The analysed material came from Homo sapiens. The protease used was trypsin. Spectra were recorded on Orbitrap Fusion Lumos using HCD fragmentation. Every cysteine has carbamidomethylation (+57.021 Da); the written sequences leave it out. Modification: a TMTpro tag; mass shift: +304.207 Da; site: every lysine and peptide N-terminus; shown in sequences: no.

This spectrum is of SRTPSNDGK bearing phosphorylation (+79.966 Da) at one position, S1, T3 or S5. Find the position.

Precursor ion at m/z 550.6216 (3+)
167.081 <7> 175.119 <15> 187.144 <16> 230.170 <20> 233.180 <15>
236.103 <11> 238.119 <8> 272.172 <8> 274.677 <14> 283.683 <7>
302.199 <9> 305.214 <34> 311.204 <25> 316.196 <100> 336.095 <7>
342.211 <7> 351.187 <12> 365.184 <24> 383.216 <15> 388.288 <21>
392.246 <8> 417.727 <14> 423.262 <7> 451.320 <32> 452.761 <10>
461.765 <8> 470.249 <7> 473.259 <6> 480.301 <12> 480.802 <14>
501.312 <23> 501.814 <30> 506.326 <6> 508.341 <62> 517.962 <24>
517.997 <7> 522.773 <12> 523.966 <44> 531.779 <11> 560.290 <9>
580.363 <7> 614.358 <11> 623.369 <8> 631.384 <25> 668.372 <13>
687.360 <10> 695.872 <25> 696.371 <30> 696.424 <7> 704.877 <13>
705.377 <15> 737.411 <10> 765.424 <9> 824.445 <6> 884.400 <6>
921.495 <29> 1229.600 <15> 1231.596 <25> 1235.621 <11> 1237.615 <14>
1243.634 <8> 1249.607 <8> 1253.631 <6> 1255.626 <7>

The modification is on T3: SRT[+79.9663]PSNDGK. b2++ at 274.677 and b1 at 392.246: consistent with T3, not with S1. Compatible with b3++ at 365.184, y5 at 824.445 and y6 at 921.495: T3. Not compatible: S5.

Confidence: 99%
Assigned peaks: 451.320 y1, 508.341 y2, 623.369 y3, 737.411 y4, 824.445 y5, 921.495 y6, 392.246 b1, 274.677 b2++, 365.184 b3++, 631.384 b3-H3PO4, 316.196 b3-H3PO4++, 522.773 b7-H3PO4++, 517.962 parent-H3PO4+++, 305.214 cleaved tag